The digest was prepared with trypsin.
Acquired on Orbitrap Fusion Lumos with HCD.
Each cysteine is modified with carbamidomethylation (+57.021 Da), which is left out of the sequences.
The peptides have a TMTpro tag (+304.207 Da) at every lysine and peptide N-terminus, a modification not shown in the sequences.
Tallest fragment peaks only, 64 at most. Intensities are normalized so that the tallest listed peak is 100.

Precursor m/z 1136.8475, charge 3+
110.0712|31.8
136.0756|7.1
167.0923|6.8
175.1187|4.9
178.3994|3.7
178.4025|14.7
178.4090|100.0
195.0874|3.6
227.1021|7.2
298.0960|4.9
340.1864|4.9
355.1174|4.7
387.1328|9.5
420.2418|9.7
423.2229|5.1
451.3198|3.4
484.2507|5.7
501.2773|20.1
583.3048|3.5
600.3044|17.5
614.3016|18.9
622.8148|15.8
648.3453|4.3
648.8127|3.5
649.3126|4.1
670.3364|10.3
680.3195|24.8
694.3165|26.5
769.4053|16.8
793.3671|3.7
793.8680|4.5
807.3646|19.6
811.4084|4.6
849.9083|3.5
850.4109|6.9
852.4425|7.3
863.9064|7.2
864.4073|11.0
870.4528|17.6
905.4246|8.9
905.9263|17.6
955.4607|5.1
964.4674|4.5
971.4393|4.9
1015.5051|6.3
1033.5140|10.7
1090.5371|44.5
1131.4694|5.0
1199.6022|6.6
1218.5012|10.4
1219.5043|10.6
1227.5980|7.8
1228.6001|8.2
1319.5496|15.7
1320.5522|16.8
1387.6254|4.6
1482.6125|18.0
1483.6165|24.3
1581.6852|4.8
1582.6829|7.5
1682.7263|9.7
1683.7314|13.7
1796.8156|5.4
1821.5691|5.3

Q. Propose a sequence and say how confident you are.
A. DYSVTYGHCPEITVYTSCCYFPSAAR [99%]

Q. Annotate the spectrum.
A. 110.07 = immonium H, 136.08 = immonium Y, 167.09 = internal GH-CO, 175.12 = y1+, 195.09 = internal GH, 227.10 = internal PE, 298.10 = internal HC, 340.19 = internal PEI, 355.12 = internal GHC, 387.13 = internal CPE, 420.24 = b1+, 484.25 = y5-NH3+, 501.28 = y5+, 583.30 = b2+, 614.30 = b8++, 648.35 = y6+, 670.34 = b3+, 694.32 = b9++, 769.41 = b4+, 807.36 = b11++, 811.41 = y7+, 852.44 = b5-H2O+, 863.91 = b12++, 864.41 = b12++ iso1, 870.45 = b5+, 905.42 = b13-H2O++, 905.93 = b13-H2O++ iso1, 971.44 = y8+, 1015.51 = b6-H2O+, 1033.51 = b6+, 1090.54 = b7+, 1131.47 = y9+, 1199.60 = a8+, 1218.50 = y10+, 1219.50 = y10+ iso1, 1227.60 = b8+, 1228.60 = b8+ iso1, 1319.55 = y11+, 1320.55 = y11+ iso1, 1387.63 = b9+, 1482.61 = y12+, 1483.62 = y12+ iso1, 1581.69 = y13+, 1582.68 = y13+ iso1, 1682.73 = y14+, 1683.73 = y14+ iso1

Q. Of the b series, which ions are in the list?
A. b1, b2, b3, b4, b5, b6, b7, b8, b9, b11 and b12.

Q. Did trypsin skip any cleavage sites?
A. No missed cleavages.